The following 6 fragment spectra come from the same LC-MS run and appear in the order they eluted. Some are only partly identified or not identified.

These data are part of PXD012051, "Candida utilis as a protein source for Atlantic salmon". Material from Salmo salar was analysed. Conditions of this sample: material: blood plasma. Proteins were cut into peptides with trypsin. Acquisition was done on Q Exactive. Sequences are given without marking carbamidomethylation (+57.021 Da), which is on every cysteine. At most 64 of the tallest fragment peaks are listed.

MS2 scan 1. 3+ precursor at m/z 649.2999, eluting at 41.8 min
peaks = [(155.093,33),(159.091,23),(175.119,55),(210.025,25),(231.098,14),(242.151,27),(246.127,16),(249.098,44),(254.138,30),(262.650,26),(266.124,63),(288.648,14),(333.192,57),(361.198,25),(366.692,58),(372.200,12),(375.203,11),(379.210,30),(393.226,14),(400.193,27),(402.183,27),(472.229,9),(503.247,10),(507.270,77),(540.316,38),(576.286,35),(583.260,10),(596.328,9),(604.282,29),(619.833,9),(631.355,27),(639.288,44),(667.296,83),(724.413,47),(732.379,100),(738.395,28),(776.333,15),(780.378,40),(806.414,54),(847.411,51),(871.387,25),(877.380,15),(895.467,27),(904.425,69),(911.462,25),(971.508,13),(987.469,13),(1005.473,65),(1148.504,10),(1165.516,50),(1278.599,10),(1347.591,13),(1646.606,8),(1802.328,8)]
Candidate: HQLQCLCTGN(deam)GRGEWK at M+1, 80%
Explained peaks:
- 732.38: y6
- 667.30: b5
- 507.27: b4
- 904.43: y8
- 1005.47: y9
- 266.12: b2
- 366.69: y6(2+)
- 333.19: y2
- 847.41: y7
- 1165.52: y10
- 249.10: b2-17
- 780.38: b6
- 254.14: b4(2+)
- 379.21: b3
- 242.15: internal QL
- 402.18: internal LQC
- 400.19: internal GRGE
- 361.20: b3-18
- 159.09: imm(W)
- 987.47: y9-18
- 1278.60: y11
- 583.26: y10(2+)
- 503.25: y9(2+)

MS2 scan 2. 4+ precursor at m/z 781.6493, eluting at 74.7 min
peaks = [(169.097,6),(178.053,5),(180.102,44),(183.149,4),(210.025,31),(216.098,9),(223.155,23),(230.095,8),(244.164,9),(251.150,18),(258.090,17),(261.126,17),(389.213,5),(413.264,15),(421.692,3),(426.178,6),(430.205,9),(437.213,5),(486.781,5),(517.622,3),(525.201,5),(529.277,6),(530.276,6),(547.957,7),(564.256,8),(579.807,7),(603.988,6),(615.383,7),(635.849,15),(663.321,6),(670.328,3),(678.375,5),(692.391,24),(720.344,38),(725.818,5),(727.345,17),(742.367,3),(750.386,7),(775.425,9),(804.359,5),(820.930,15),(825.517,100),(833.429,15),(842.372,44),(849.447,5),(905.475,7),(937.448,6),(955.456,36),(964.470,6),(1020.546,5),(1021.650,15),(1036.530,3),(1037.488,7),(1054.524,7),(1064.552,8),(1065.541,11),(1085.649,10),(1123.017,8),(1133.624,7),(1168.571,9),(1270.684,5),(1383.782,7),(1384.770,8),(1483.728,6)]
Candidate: HIADLAGHKDVILPCPAFNVIN(deam)GGSHAGNK, 90%
Formula: C137H215N41O41S
Theoretical neutral mass: 3122.5720 Da
Intensity explained: 36%
Residues the ladder does not order: H1-I2, A3-D4, L5-I12, P14-C15, P16-F18, G24-H26, A27-K30
Explained peaks:
- 842.37: y9
- 955.46: y10
- 692.39: b13(2+)
- 223.16: a2
- 251.15: b2
- 727.35: y8
- 635.85: b12(2+)
- 820.93: b15(2+)
- 430.21: internal PAFN
- 1168.57: y12
- 1037.49: y11-17
- 1383.78: b13
- 1054.52: y11
- 1483.73: y15
- 529.28: internal PAFNV
- 937.45: y10-18
- 426.18: internal PCPA
- 437.21: b4
- 389.21: y4
- 1270.68: b12
- 670.33: y7
- 421.69: y9(2+)
- 742.37: y15(2+)

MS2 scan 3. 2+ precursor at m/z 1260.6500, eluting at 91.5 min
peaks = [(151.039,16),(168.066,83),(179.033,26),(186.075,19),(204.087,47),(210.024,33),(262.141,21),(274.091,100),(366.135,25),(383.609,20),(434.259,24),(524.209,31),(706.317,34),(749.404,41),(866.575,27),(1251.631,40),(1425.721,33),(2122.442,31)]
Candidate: AEADHSLKLEGTLEYISVESSIK at M+1, 60%
Explained peaks:
- 749.40: y7
- 1251.63: parent-17(2+)
- 706.32: b7-18
- 1425.72: y13
- 524.21: b5
- 434.26: y4

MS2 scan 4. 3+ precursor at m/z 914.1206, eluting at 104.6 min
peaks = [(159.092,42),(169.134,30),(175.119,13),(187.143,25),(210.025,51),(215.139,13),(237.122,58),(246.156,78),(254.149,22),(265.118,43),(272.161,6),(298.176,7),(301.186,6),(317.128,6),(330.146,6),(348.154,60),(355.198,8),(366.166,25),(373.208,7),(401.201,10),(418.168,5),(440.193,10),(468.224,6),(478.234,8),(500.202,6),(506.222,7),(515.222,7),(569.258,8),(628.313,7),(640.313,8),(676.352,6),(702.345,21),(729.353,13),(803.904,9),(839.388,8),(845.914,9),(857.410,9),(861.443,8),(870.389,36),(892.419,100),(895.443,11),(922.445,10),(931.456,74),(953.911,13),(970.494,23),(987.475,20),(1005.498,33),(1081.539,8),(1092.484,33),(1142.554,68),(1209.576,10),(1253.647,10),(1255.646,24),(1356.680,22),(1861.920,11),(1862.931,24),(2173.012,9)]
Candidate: TYTITGLEPGTSYTIHIYTIN(-nh3)GDAR, 70%
Explained peaks:
- 892.42: y8
- 246.16: y2
- 931.46: y17(2+)
- 1142.55: y10
- 348.15: b3-18
- 237.12: a2
- 265.12: b2
- 1005.50: y9
- 187.14: internal TI-28
- 366.17: b3
- 1255.65: y11
- 254.15: internal ITG-18
- 1356.68: y12
- 987.48: y9-18
- 215.14: internal TI
- 729.35: y7
- 175.12: y1
- 1861.92: y17
- 401.20: internal TGLE
- 922.45: y17-18(2+)
- 845.91: y15-17(2+)
- 803.90: y14(2+)
- 861.44: b8-18
- 515.22: y5
- 506.22: internal PGTSY
- 628.31: y6
- 373.21: internal TITG
- 272.16: internal ITG

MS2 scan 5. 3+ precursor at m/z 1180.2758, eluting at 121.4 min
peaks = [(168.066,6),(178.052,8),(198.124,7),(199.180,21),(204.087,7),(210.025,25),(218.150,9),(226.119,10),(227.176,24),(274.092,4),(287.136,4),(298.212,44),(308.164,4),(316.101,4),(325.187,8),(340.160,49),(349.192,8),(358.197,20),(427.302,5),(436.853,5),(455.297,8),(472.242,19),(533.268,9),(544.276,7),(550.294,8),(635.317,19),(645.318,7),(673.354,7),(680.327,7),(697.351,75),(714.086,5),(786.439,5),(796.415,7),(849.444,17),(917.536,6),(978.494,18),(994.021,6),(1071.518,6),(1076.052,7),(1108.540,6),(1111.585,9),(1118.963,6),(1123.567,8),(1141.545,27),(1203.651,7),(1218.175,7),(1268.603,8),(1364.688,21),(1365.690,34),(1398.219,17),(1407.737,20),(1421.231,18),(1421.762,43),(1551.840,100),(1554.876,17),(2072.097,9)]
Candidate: KVNIQCPIECLRPELLADALAEGHIPQNPLE at M+1, 50%; alternatively KVNIQ(deam)CPIECLRPELLADALAEGHIPQNPLE, 5%
Explained peaks, assuming the first:
- 697.35: y6
- 340.16: internal PQN
- 298.21: internal LLA
- 1364.69: b24(2+)
- 358.20: y3
- 472.24: y4
- 1421.23: b25(2+)
- 1398.22: y25(2+)
- 533.27: b9-17(2+)
- 550.29: internal PQNPL
- 455.30: b4
- 325.19: b3-17
- 796.42: b13-17(2+)
- 680.33: y6-17
- 427.30: a4

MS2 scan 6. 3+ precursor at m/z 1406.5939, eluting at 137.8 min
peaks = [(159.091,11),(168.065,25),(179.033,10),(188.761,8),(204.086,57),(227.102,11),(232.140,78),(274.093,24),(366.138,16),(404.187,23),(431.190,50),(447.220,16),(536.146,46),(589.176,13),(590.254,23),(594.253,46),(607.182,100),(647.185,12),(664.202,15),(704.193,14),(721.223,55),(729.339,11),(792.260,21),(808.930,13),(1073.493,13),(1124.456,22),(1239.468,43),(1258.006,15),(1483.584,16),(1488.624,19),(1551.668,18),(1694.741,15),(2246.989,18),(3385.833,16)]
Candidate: CYDNAGGASYVVGQTWEKPYQGWMMVDCTCLGEGN(deam)GR, 60%
Explained peaks:
- 607.18: b5-17
- 232.14: y2
- 721.22: b7-17
- 536.15: b4-17
- 1239.47: y11
- 404.19: y4
- 590.25: y6
- 1124.46: y10
- 792.26: b8-17
- 2246.99: b20
- 664.20: b6-17
- 159.09: imm(W)